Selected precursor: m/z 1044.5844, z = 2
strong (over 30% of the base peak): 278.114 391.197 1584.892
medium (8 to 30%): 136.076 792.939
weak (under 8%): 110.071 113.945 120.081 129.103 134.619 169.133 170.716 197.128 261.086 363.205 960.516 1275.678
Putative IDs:
#1 YNIIPVLSDILQESVKEK [0.60]
Observed mass: 2087.154 Da
Peak labels:
1275.678: y11
1584.892: y14
792.939: y14(2+)
278.114: b2
391.197: b3
129.103: y1-H2O
261.086: b2-NH3
363.205: a3
169.133: internal-PV-CO
197.128: internal-PV
136.076: Y immonium

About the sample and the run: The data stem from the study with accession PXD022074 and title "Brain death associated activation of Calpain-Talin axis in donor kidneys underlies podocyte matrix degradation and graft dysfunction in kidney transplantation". Derived from Homo sapiens. Conditions of this sample: run type: fraction series; material: kidney cortex biopsy, pooled; fraction: gel slice 13. The digest was prepared with trypsin. The instrument was Q Exactive HF.